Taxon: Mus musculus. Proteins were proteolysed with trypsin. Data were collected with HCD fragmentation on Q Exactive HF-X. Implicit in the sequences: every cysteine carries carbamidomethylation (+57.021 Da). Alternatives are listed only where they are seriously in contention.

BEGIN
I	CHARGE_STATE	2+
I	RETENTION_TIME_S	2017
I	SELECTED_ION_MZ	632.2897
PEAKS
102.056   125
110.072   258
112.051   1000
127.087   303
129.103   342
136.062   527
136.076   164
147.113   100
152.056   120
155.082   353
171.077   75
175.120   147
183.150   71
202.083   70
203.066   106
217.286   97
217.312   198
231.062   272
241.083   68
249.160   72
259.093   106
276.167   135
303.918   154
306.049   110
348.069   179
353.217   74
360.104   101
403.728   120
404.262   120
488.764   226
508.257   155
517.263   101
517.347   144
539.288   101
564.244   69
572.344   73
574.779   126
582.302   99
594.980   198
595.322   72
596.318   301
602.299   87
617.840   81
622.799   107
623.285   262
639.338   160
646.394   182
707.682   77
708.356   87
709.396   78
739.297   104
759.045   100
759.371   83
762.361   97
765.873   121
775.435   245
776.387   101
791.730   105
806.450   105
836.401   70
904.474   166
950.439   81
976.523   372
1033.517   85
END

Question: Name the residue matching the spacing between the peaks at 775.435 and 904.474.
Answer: The match is glutamate (E): gap 129.039, residue mass 129.043.

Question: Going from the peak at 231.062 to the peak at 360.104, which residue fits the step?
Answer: The distance between the peaks is 129.042, which fits the residue mass of glutamate (E), 129.043.

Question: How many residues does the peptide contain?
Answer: Peptide length = 10 residues.

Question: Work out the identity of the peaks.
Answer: 175.120 y1, 276.167 y2, 404.262 y3, 517.347 y4, 646.394 y5, 775.435 y6, 904.474 y7, 1033.517 y8, 517.263 y8++, 574.779 y9++, 231.062 b2, 360.104 b3, 508.257 y8-H2O++, 203.066 a2, 623.285 prec-H2O++, 102.056 imm E

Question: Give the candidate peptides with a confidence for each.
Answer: DDEEEELKTR
P(correct): 0.99